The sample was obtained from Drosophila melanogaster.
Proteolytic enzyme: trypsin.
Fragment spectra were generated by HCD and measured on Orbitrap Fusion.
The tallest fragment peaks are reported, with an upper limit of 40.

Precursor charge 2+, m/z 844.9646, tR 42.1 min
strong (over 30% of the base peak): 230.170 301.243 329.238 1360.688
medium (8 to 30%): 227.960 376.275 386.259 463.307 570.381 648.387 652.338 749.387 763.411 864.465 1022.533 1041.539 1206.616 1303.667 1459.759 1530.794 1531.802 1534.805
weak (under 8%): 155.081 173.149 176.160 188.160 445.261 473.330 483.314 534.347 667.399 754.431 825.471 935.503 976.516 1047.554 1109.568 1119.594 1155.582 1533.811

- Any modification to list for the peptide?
  Yes. Mods: a TMT 6/10/11-plex tag on the N-terminus and a TMT 6/10/11-plex tag on K13.

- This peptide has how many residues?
  It has 13 residues.

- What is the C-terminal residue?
  Lysine, written K.

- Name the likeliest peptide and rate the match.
  (tmt)-VGPPSSATDNASK(tmt), 99%

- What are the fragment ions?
  intact tag 230.170, b1 329.238, y12 1360.688, a1 301.243, y4 648.387, b2 386.259, y1 376.275, y11 1303.667, y10 1206.616, y11 2+ 652.338, y2 463.307, y6 864.465, y8 1022.533, b9 1041.539, y5 763.411, b3 483.314, y7 935.503, y9 1109.568, y3 534.347, int GP 155.081, b7 825.471, b10 1155.582, b6 754.431, b5 667.399

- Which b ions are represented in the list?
  b1, b2, b3, b5, b6, b7, b9 and b10.

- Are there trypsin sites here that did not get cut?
  None were missed.

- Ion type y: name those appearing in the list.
  y1, y2, y3, y4, y5, y6, y7, y8, y9, y10, y11 and y12.

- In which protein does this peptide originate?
  FI01544p (Rab1, O18332), residues 176 to 188.